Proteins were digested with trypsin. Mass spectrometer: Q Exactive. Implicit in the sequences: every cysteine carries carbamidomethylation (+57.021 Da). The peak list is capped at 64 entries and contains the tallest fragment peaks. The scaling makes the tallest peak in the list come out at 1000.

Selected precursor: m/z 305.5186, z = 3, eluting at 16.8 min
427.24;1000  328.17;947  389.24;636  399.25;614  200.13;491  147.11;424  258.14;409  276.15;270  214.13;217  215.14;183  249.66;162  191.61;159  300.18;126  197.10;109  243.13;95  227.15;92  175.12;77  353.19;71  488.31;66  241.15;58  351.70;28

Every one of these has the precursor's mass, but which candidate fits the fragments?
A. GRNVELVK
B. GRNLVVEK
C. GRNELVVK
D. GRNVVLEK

Option D. The number of matched b and y ions is 5 for A, 4 for B, 3 for C and 7 for D.

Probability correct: 0.99
Peak assignments: b4 = 427.24; b3 = 328.17; y3 = 389.24; a4 = 399.25; y1 = 147.11; y2-H2O = 258.14; y2 = 276.15; b2 = 214.13; int(LE-CO) = 215.14; a3 = 300.18; b2-NH3 = 197.10; int(LE) = 243.13; y4 = 488.31